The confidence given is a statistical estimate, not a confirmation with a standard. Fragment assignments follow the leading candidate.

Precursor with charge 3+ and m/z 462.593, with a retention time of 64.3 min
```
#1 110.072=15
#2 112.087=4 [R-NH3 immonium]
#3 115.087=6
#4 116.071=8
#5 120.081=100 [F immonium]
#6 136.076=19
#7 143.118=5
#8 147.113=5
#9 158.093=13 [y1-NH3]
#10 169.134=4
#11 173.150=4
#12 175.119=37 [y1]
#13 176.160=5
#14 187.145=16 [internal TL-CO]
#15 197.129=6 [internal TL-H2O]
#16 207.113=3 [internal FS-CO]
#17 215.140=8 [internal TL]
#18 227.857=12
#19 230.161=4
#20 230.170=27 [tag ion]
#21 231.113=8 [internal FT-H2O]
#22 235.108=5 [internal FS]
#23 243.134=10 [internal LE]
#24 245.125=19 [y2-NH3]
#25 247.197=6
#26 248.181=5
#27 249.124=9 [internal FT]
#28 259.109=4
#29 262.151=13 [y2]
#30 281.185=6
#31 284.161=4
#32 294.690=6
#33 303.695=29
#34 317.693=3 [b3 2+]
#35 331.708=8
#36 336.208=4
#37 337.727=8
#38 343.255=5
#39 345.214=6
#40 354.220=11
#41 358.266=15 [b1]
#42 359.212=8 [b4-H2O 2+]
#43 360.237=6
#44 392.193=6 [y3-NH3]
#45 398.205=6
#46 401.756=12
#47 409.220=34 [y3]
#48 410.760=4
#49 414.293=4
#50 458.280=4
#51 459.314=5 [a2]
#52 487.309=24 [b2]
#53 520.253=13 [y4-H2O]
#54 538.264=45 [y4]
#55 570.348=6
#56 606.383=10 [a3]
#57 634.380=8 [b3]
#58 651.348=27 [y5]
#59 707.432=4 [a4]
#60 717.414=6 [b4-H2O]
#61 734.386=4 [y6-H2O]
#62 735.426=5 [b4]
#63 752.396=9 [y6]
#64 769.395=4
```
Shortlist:
1) [+229.1629]-KEFTLEFSR: leaning
2) K[+229.1629]EFTLEFSR: doubtful
Neutral mass: 1384.757 Da

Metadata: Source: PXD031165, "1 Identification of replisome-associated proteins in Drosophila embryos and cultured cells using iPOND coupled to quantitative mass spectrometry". Species of origin: Drosophila melanogaster. iPOND (isolation of proteins on nascent DNA) coupled to TMT quantitative proteomics was used to identify replication fork-associated proteins in post-MZT Drosophila embryos and cultured S2 cells. EdU pulse-labelled samples were compared with thymidine chase controls across biological replicates multiplexed in one TMT experiment per system. Recorded for this sample: extract: iPOND streptavidin pull-down of EdU-labelled nascent chromatin; multiplexed conditions: EdU pulse and thymidine chase replicates. Peptides were produced with trypsin as the protease. Spectra were acquired by HCD fragmentation.